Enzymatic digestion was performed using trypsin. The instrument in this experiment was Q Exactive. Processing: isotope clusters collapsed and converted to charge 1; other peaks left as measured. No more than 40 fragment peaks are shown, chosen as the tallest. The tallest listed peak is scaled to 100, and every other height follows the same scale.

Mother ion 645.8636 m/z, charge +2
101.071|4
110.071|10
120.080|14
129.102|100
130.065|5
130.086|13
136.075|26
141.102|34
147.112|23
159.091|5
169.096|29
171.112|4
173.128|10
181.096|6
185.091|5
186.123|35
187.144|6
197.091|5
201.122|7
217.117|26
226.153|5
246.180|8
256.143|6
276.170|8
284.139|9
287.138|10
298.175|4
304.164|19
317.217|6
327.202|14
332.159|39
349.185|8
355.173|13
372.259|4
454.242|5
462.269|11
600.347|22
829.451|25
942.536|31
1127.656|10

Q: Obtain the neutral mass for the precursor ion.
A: It comes to 1289.713 Da, via (m/z − 1.00728) × 2.

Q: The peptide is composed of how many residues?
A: 11 residues in total.

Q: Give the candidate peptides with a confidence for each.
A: YK[+57.0215]IGATPWAVK
Conf.: 90%
Could also be: none

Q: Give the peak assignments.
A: 147.11 [y1+], 246.18 [y2+], 317.22 [y3+], 600.35 [y5+], 829.45 [y8+], 942.54 [y9+], 1127.66 [y10+], 349.19 [b2+], 462.27 [b3+], 129.10 [y1-H2O+], 130.09 [y1-NH3+], 332.16 [b2-NH3+], 355.17 [internal-PWA], 454.24 [internal-PWAV], 136.08 [Imm-Y], 159.09 [Imm-W]